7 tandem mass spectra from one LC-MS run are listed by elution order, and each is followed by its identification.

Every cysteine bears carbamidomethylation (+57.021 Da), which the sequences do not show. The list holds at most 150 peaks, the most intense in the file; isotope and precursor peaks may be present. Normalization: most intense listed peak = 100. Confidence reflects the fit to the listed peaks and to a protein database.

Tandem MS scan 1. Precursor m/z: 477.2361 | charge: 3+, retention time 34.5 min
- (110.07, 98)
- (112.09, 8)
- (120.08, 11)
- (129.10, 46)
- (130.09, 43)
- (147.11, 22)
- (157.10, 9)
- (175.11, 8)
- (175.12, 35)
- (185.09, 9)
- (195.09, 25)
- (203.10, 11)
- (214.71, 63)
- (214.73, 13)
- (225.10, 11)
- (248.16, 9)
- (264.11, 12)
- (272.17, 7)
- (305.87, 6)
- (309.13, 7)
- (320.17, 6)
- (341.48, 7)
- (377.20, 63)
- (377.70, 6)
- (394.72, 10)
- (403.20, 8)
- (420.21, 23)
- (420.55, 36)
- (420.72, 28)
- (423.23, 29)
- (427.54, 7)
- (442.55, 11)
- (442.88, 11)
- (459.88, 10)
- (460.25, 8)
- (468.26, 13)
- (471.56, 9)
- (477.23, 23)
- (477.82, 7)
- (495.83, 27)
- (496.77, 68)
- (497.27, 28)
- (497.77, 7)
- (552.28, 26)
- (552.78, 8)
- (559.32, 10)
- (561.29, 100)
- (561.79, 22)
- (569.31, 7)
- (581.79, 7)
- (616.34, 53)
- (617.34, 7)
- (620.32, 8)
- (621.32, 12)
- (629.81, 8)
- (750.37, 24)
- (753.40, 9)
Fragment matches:
| m/z | ion |
|---|---|
| 175.12 | y1 |
| 272.17 | y2 |
| 394.72 | y7^2 |
| 423.23 | y8^2 |
| 496.77 | y9^2 |
| 561.29 | y10^2 |
| 629.81 | y11^2 |
| 420.21 | y11^3 |
| 309.13 | b3 |
| 569.31 | y5-NH3 |
| 552.28 | y10-H2O^2 |
| 471.56 | precursor-NH3^3 |
| 477.23 | precursor^3 |
| 110.07 | imm. H |
| 112.09 | imm. R-NH3 |
| 120.08 | imm. F |
| 497.27 | y9^2 iso1 |
| 497.77 | y9^2 iso2 |
| 552.78 | y10-H2O^2 iso1 |
| 561.79 | y10^2 iso1 |
Best match: NGHEFGTTTGRPR 99%

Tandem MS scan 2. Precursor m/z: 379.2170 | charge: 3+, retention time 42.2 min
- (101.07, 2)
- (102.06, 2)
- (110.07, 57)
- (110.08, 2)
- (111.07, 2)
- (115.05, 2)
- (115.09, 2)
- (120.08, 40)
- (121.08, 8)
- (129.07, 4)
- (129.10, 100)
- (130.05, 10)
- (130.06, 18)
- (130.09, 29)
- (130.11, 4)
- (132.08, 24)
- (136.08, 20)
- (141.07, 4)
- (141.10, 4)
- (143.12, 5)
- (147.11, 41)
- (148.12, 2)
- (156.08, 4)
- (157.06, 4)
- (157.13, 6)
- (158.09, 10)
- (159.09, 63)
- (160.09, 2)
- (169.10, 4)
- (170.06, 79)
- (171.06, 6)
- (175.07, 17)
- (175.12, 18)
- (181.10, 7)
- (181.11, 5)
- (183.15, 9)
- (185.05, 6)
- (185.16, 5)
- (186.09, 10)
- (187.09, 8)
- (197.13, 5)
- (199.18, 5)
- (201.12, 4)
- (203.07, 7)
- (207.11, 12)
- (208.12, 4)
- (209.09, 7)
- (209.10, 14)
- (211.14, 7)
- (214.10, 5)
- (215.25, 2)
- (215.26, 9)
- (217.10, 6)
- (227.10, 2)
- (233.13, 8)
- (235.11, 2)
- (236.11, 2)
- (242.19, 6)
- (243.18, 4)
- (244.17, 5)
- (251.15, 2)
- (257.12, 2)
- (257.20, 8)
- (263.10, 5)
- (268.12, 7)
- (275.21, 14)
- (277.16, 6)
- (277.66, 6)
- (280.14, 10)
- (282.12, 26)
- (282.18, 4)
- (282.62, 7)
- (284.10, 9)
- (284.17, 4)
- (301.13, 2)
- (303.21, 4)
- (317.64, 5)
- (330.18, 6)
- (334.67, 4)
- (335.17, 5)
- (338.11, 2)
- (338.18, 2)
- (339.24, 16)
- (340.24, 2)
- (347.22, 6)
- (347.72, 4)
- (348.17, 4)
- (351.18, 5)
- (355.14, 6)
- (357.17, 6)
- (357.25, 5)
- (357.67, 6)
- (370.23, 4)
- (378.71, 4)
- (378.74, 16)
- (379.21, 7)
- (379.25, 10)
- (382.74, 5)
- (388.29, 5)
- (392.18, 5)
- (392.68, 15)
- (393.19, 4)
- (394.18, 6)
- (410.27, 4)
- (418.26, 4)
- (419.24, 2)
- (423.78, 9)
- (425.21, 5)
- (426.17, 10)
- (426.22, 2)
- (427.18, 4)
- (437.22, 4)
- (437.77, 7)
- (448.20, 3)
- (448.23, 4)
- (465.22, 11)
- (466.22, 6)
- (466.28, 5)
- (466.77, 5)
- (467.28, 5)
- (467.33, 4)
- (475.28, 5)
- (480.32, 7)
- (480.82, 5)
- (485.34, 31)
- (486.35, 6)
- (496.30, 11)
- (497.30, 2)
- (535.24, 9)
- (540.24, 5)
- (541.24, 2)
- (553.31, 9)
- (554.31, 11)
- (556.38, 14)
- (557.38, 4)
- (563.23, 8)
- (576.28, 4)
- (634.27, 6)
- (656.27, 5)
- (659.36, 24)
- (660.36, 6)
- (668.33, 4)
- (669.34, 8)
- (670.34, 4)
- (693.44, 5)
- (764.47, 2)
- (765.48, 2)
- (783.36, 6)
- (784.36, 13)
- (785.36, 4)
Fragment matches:
| m/z | ion |
|---|---|
| 147.11 | y1 |
| 275.21 | y2 |
| 388.29 | y3 |
| 485.34 | y4 |
| 243.18 | y4^2 |
| 556.38 | y5 |
| 693.44 | y6 |
| 347.22 | y6^2 |
| 764.47 | y7 |
| 382.74 | y7^2 |
| 418.26 | y8^2 |
| 475.28 | y9^2 |
| 301.13 | b2 |
| 129.10 | y1-H2O |
| 130.09 | y1-NH3 |
| 257.20 | y2-H2O |
| 467.33 | y4-H2O |
| 466.77 | y9-NH3^2 |
| 284.10 | b2-NH3 |
| 355.14 | b3-NH3 |
| 426.17 | b4-NH3 |
| 563.23 | b5-NH3 |
| 282.12 | b5-NH3^2 |
| 634.27 | b6-NH3 |
| 317.64 | b6-NH3^2 |
| 257.12 | int NAA |
| 280.14 | int AAH |
| 282.18 | int APL |
| 339.24 | int PLK |
| 351.18 | int AAHA |
| 394.18 | int NAAH |
| 410.27 | int APLK |
| 419.24 | int HAPL |
| 110.07 | imm. H |
| 159.09 | imm. W |
| 111.07 | imm. H iso1 |
| 148.12 | y1 iso1 |
| 160.09 | imm. W iso1 |
| 282.62 | b5-NH3^2 iso1 |
| 340.24 | int PLK iso1 |
| 347.72 | y6^2 iso1 |
| 427.18 | b4-NH3 iso1 |
| 467.28 | y9-NH3^2 iso1 |
| 486.35 | y4 iso1 |
| 557.38 | y5 iso1 |
| 765.48 | y7 iso1 |
Best match: WNAAHAPLKK 99%
Apparently also in the isolation window: DSFDDSYRK/3 at m/z 378.17, with b2 203.07, y2 303.21, y3 466.28, y4 553.31, y5 668.33, y6 783.36

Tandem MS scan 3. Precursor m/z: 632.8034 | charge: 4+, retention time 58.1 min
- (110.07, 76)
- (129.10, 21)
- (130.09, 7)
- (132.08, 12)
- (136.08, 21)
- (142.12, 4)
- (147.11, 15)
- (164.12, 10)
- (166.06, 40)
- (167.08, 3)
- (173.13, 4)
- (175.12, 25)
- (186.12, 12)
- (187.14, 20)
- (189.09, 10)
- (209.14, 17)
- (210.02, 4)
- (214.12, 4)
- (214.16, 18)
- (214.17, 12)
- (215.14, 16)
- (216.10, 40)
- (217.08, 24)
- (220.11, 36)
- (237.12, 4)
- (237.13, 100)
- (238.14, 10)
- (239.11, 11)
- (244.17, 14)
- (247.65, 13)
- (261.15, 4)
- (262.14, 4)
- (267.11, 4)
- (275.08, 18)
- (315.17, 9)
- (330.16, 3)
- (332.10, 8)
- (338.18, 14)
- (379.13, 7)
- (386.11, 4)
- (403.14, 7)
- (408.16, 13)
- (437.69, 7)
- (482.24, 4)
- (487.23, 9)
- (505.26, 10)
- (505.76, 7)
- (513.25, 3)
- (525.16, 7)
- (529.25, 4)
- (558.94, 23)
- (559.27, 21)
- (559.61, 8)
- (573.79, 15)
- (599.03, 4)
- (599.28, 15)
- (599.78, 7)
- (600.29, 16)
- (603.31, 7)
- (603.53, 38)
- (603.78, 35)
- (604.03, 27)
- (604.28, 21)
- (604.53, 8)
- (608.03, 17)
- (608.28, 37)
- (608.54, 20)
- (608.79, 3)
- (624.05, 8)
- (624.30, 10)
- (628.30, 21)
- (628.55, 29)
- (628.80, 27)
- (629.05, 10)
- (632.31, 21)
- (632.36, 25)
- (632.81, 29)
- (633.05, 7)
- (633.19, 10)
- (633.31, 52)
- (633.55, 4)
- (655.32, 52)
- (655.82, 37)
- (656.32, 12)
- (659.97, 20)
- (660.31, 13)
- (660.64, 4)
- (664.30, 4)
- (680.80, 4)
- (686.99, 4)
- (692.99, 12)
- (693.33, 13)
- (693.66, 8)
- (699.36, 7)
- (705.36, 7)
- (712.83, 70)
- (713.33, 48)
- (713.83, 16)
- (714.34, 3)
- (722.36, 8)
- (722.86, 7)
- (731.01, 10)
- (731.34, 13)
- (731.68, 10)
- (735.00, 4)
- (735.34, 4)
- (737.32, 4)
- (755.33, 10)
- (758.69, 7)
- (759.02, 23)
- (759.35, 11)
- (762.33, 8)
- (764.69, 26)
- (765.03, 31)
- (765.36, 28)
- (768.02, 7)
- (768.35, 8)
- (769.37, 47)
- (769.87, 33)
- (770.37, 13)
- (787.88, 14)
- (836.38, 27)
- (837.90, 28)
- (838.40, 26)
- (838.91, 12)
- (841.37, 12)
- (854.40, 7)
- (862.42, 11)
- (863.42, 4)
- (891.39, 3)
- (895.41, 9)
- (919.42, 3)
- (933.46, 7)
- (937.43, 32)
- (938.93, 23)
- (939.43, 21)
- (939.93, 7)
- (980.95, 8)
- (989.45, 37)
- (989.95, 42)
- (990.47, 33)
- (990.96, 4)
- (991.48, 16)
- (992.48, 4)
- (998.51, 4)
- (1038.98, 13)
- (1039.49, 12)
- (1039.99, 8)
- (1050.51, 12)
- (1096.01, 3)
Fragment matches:
| m/z | ion |
|---|---|
| 175.12 | y1 |
| 247.65 | y3^2 |
| 505.26 | y8^2 |
| 573.79 | y9^2 |
| 655.32 | y10^2 |
| 712.83 | y11^2 |
| 769.37 | y12^2 |
| 513.25 | y12^3 |
| 837.90 | y13^2 |
| 558.94 | y13^3 |
| 895.41 | y14^2 |
| 938.93 | y15^2 |
| 989.45 | y16^2 |
| 659.97 | y16^3 |
| 1038.98 | y17^2 |
| 692.99 | y17^3 |
| 1096.01 | y18^2 |
| 731.01 | y18^3 |
| 764.69 | y19^3 |
| 608.03 | y20^4 |
| 237.13 | b2 |
| 338.18 | b3 |
| 854.40 | b8 |
| 980.95 | y16-NH3^2 |
| 836.38 | b8-H2O |
| 487.23 | b9-H2O^2 |
| 209.14 | a2 |
| 628.30 | precursor-H2O^4 |
| 628.55 | precursor-NH3^4 |
| 186.12 | int NV-CO |
| 189.09 | int TS |
| 214.12 | int NV |
| 216.10 | int TN |
| 239.11 | int HT |
| 315.17 | int TNV |
| 110.07 | imm. H |
| 136.08 | imm. Y |
| 238.14 | b2 iso1 |
| 505.76 | y8^2 iso1 |
| 559.27 | y13^3 iso1 |
| 559.61 | y13^3 iso2 |
| 608.28 | y20^4 iso1 |
| 608.54 | y20^4 iso2 |
| 608.79 | y20^4 iso3 |
| 628.80 | precursor-NH3^4 iso1 |
| 629.05 | precursor-NH3^4 iso2 |
| 655.82 | y10^2 iso1 |
| 656.32 | y10^2 iso2 |
| 660.31 | y16^3 iso1 |
| 660.64 | y16^3 iso2 |
| 693.33 | y17^3 iso1 |
| 693.66 | y17^3 iso2 |
| 713.33 | y11^2 iso1 |
| 713.83 | y11^2 iso2 |
| 714.34 | y11^2 iso3 |
| 731.34 | y18^3 iso1 |
| 731.68 | y18^3 iso2 |
| 765.03 | y19^3 iso1 |
| 765.36 | y19^3 iso2 |
| 769.87 | y12^2 iso1 |
| 770.37 | y12^2 iso2 |
| 838.40 | y13^2 iso1 |
| 838.91 | y13^2 iso2 |
| 939.43 | y15^2 iso1 |
| 939.93 | y15^2 iso2 |
| 989.95 | y16^2 iso1 |
| 1039.49 | y17^2 iso1 |
| 1039.99 | y17^2 iso2 |
Best match: VHTNVTSDHLDYHGTVEEYRR 99%
Apparently also in the isolation window: SELTATEQEMK/2 at m/z 633.80, with y1 147.11, b2 217.08, b3 330.16, y5 664.30, y8 937.43, y9 1050.51

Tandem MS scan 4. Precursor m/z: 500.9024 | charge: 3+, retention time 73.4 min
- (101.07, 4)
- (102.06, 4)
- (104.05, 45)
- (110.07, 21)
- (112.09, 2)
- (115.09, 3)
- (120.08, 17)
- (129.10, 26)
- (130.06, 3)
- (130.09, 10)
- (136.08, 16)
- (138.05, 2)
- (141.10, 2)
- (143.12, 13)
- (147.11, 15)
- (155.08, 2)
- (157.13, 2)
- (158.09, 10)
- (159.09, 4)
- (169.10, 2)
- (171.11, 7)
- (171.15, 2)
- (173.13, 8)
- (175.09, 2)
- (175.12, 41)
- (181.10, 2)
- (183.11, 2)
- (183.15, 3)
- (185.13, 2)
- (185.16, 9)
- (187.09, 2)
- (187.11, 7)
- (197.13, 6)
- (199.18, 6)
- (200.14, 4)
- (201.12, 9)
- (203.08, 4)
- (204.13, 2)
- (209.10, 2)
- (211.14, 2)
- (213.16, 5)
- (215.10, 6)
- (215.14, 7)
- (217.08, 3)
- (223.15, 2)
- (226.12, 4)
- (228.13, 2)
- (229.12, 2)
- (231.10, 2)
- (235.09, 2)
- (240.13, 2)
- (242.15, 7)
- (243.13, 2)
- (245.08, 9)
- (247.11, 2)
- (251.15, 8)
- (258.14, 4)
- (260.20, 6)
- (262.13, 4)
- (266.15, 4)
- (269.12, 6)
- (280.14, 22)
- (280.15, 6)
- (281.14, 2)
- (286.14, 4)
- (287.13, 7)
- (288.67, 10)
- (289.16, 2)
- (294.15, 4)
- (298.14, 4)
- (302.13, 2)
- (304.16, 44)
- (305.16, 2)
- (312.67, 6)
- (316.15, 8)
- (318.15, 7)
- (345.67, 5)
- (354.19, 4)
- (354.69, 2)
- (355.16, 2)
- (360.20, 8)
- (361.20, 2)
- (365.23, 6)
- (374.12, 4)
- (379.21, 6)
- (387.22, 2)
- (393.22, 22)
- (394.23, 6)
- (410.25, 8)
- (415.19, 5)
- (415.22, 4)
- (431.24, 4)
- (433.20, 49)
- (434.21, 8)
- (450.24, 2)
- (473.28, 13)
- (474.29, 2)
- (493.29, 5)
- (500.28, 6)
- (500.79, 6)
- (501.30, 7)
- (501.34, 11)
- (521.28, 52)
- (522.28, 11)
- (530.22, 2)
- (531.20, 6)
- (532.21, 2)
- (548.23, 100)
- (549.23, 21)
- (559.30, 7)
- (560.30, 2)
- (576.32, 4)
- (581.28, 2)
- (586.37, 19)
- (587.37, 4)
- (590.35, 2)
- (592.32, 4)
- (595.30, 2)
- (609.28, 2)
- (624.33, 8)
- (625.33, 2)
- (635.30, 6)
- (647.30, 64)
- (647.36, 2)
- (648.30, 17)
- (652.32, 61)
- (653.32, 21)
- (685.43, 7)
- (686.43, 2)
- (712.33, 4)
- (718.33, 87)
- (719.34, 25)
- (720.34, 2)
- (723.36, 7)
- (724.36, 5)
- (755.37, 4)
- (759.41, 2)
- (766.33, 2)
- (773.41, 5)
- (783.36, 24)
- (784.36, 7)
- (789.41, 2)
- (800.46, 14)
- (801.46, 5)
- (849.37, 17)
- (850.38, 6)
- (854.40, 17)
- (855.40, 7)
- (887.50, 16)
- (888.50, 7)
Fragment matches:
| m/z | ion |
|---|---|
| 175.12 | y1 |
| 304.16 | y2 |
| 433.20 | y3 |
| 548.23 | y4 |
| 647.30 | y5 |
| 718.33 | y6 |
| 849.37 | y7 |
| 280.14 | b3 |
| 393.22 | b4 |
| 521.28 | b5 |
| 652.32 | b6 |
| 783.36 | b7 |
| 854.40 | b8 |
| 158.09 | y1-NH3 |
| 287.13 | y2-NH3 |
| 415.19 | y3-H2O |
| 530.22 | y4-H2O |
| 531.20 | y4-NH3 |
| 262.13 | b3-H2O |
| 635.30 | b6-NH3 |
| 318.15 | b6-NH3^2 |
| 766.33 | b7-NH3 |
| 115.09 | a2 |
| 365.23 | a4 |
| 493.29 | a5 |
| 624.33 | a6 |
| 755.37 | a7 |
| 143.12 | int AV-CO |
| 171.11 | int AV |
| 175.09 | int MA-CO |
| 187.11 | int VD-CO |
| 203.08 | int MA |
| 209.10 | int AH |
| 215.10 | int VD |
| 217.08 | int DE-CO |
| 223.15 | int HL-CO |
| 242.15 | int LQ |
| 245.08 | int DE |
| 251.15 | int HL |
| 286.14 | int AVD |
| 374.12 | int DEE |
| 379.21 | int HLQ |
| 450.24 | int AHLQ |
| 101.07 | imm. Q |
| 102.06 | imm. E |
| 104.05 | imm. M |
| 110.07 | imm. H |
| 112.09 | imm. R-NH3 |
| 281.14 | b3 iso1 |
| 305.16 | y2 iso1 |
| 394.23 | b4 iso1 |
| 434.21 | y3 iso1 |
| 522.28 | b5 iso1 |
| 532.21 | y4-NH3 iso1 |
| 549.23 | y4 iso1 |
| 625.33 | a6 iso1 |
| 648.30 | y5 iso1 |
| 653.32 | b6 iso1 |
| 719.34 | y6 iso1 |
| 720.34 | y6 iso2 |
| 784.36 | b7 iso1 |
| 850.38 | y7 iso1 |
| 855.40 | b8 iso1 |
Best match: AAHLQMMAVDEER 99%

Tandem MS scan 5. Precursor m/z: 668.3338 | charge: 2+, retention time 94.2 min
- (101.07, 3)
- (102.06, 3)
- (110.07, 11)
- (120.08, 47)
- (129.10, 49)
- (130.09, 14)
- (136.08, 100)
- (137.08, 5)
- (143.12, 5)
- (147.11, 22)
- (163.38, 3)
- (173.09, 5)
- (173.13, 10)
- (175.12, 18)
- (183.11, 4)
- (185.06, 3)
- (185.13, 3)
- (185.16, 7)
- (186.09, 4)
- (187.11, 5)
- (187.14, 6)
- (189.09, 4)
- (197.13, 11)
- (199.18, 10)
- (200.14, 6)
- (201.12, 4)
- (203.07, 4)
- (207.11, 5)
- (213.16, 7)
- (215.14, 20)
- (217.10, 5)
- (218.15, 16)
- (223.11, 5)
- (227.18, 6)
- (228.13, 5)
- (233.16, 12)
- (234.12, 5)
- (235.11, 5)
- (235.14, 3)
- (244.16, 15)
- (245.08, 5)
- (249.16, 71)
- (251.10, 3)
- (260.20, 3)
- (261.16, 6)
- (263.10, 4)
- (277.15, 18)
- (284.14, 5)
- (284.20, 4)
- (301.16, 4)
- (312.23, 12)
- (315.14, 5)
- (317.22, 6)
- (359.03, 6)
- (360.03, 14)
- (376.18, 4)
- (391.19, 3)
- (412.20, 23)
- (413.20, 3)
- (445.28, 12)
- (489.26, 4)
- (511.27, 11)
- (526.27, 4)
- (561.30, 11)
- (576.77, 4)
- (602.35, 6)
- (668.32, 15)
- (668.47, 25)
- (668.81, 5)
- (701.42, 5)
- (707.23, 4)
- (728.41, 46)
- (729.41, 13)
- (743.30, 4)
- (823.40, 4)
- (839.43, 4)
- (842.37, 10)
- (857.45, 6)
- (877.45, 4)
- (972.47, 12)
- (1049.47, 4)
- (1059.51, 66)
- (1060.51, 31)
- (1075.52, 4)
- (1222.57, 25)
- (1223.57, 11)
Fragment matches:
| m/z | ion |
|---|---|
| 147.11 | y1 |
| 218.15 | y2 |
| 317.22 | y3 |
| 445.28 | y4 |
| 728.41 | y6 |
| 857.45 | y7 |
| 972.47 | y8 |
| 1059.51 | y9 |
| 1222.57 | y10 |
| 277.15 | b2 |
| 129.10 | y1-H2O |
| 130.09 | y1-NH3 |
| 200.14 | y2-H2O |
| 201.12 | y2-NH3 |
| 839.43 | y7-H2O |
| 249.16 | a2 |
| 185.06 | int SD-H2O |
| 203.07 | int SD |
| 223.11 | int YS-CO |
| 228.13 | int QV |
| 245.08 | int DE |
| 251.10 | int YS |
| 284.14 | int PW |
| 315.14 | int WQ |
| 412.20 | int PWQ |
| 511.27 | int PWQV |
| 101.07 | imm. Q |
| 102.06 | imm. E |
| 136.08 | imm. Y |
| 137.08 | imm. Y iso1 |
| 413.20 | int PWQ iso1 |
| 729.41 | y6 iso1 |
| 1060.51 | y9 iso1 |
| 1223.57 | y10 iso1 |
Best match: IYSDEPWQVAK 99%

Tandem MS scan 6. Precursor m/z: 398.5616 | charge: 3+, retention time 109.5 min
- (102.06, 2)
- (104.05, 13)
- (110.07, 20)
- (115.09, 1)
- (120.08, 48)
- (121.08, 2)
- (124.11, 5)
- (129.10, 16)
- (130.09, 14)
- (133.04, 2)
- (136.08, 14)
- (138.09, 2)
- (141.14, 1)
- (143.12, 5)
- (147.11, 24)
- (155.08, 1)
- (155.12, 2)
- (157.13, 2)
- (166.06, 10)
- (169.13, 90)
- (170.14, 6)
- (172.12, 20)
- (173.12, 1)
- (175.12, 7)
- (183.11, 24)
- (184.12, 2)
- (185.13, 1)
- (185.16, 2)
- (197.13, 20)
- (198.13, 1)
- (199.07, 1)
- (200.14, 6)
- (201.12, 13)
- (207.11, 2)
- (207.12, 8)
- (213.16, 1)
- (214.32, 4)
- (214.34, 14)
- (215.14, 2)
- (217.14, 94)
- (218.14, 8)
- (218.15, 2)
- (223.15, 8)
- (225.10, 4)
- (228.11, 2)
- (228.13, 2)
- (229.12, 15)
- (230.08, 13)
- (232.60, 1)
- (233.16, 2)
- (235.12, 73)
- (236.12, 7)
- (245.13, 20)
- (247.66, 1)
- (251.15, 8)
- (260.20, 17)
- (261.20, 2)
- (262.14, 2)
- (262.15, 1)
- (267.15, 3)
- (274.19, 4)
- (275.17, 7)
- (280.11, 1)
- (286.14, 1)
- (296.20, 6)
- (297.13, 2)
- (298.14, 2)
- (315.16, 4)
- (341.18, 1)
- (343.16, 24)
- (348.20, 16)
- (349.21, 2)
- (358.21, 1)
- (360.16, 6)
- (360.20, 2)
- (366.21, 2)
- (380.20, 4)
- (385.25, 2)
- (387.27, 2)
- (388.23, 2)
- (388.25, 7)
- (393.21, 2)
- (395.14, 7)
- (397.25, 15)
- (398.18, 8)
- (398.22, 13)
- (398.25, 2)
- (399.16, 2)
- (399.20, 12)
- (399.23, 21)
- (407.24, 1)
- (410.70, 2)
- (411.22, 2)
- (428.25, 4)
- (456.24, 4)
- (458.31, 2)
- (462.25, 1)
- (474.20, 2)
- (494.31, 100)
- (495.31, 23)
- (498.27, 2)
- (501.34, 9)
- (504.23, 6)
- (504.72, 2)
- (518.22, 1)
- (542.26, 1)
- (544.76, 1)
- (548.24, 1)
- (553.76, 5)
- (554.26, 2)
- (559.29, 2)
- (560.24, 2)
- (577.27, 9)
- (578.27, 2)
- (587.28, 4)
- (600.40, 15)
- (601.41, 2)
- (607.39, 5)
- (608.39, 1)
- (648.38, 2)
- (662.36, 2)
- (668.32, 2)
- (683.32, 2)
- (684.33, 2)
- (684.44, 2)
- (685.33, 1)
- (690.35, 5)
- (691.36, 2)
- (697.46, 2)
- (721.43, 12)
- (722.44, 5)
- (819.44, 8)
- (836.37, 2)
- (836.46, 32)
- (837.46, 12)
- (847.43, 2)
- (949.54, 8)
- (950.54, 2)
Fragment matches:
| m/z | ion |
|---|---|
| 147.11 | y1 |
| 260.20 | y2 |
| 494.31 | y4 |
| 247.66 | y4^2 |
| 607.39 | y5 |
| 721.43 | y6 |
| 836.46 | y7 |
| 949.54 | y8 |
| 245.13 | b2 |
| 358.21 | b3 |
| 587.28 | b5 |
| 129.10 | y1-H2O |
| 130.09 | y1-NH3 |
| 819.44 | y7-NH3 |
| 217.14 | a2 |
| 559.29 | a5 |
| 343.16 | int LDN |
| 348.20 | int IPH |
| 360.16 | int MLD |
| 456.24 | int LDNI |
| 462.25 | int NIPH |
| 474.20 | int MLDN |
| 104.05 | imm. M |
| 110.07 | imm. H |
| 218.14 | a2 iso1 |
| 261.20 | y2 iso1 |
| 349.21 | int IPH iso1 |
| 495.31 | y4 iso1 |
| 608.39 | y5 iso1 |
| 722.44 | y6 iso1 |
| 837.46 | y7 iso1 |
| 950.54 | y8 iso1 |
Best match: IMLDNIPHIK 99%

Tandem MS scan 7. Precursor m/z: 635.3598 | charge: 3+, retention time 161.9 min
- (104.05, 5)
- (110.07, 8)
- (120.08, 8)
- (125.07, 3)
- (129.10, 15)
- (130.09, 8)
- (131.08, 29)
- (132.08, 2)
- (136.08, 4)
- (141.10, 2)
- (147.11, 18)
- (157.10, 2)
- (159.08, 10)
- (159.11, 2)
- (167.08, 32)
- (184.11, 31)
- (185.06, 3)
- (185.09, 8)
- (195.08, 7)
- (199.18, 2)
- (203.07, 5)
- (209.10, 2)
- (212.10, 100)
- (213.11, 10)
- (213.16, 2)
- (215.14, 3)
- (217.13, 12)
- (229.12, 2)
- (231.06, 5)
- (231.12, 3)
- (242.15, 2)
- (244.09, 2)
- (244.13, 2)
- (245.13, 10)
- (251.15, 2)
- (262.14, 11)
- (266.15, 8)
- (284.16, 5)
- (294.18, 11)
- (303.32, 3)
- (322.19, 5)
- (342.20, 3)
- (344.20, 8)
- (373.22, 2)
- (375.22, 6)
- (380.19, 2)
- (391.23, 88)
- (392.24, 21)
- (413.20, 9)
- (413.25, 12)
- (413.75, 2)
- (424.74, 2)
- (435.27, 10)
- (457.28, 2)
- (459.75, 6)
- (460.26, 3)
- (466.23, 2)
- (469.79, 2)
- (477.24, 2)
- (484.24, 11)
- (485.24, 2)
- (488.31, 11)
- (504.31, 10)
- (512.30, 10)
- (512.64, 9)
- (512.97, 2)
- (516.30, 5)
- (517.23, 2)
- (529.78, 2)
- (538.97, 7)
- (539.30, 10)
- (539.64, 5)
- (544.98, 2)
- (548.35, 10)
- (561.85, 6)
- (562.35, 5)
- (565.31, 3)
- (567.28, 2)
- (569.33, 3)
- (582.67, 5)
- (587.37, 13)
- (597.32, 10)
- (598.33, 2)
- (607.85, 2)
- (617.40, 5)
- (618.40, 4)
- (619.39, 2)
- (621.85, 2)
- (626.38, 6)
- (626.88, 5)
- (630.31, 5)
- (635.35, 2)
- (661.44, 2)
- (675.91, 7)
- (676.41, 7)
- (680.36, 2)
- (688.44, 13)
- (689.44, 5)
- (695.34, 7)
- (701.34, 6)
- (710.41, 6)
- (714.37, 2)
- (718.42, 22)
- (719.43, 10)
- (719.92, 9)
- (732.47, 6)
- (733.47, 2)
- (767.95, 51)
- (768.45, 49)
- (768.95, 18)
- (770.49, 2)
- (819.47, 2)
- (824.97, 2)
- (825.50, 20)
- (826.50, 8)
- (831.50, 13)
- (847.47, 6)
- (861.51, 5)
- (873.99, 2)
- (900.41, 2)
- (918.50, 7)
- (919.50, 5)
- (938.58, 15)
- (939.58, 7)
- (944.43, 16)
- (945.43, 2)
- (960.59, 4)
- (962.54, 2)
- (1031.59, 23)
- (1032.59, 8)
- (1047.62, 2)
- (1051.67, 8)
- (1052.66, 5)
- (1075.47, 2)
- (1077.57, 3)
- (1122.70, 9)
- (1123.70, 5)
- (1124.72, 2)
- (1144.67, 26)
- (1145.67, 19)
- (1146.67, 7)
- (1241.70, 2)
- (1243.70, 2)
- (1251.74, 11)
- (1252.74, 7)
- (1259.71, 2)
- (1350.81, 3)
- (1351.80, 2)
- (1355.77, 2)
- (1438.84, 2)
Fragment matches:
| m/z | ion |
|---|---|
| 147.11 | y1 |
| 294.18 | y2 |
| 391.23 | y3 |
| 504.31 | y4 |
| 617.40 | y5 |
| 688.44 | y6 |
| 825.50 | y7 |
| 413.25 | y7^2 |
| 938.58 | y8 |
| 469.79 | y8^2 |
| 1051.67 | y9 |
| 1122.70 | y10 |
| 561.85 | y10^2 |
| 1251.74 | y11 |
| 626.38 | y11^2 |
| 1350.81 | y12 |
| 675.91 | y12^2 |
| 767.95 | y14^2 |
| 824.97 | y15^2 |
| 582.67 | y16^3 |
| 159.08 | b2 |
| 129.10 | y1-H2O |
| 130.09 | y1-NH3 |
| 373.22 | y3-H2O |
| 131.08 | a2 |
| 266.15 | int PSV-H2O |
| 284.16 | int PSV |
| 322.19 | int LHA |
| 380.19 | int APNP |
| 413.20 | int PSVE |
| 435.27 | int AILH |
| 484.24 | int PSVEA |
| 597.32 | int PSVEAI |
| 110.07 | imm. H |
| 120.08 | imm. F |
| 132.08 | a2 iso1 |
| 392.24 | y3 iso1 |
| 413.75 | y7^2 iso1 |
| 485.24 | int PSVEA iso1 |
| 562.35 | y10^2 iso1 |
| 598.33 | int PSVEAI iso1 |
| 626.88 | y11^2 iso1 |
| 676.41 | y12^2 iso1 |
| 689.44 | y6 iso1 |
| 768.45 | y14^2 iso1 |
| 768.95 | y14^2 iso2 |
| 826.50 | y7 iso1 |
| 939.58 | y8 iso1 |
| 1052.66 | y9 iso1 |
| 1123.70 | y10 iso1 |
| 1252.74 | y11 iso1 |
| 1351.80 | y12 iso1 |
Best match: SAPNPSVEAILHALIPFK 98%

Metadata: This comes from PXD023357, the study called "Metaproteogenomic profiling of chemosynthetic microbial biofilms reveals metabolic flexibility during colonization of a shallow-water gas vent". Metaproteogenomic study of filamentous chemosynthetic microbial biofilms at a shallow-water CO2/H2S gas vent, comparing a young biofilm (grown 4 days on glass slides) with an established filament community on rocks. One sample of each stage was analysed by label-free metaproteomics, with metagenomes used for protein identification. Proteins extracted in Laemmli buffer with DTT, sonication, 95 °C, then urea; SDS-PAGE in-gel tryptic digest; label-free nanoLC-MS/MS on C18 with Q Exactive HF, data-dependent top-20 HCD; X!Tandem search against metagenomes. Sample details: organism: microbial mat metagenome (Epsilon- and Gammaproteobacteria); material: filamentous microbial biofilm; setting: shallow-water marine gas vent, about 3 m depth; extract: total protein, Laemmli buffer and urea, in-gel trypsin digest; method: label-free nanoLC-MS/MS, C18, Q Exactive HF, data-dependent acquisition. The peptides result from digestion with trypsin.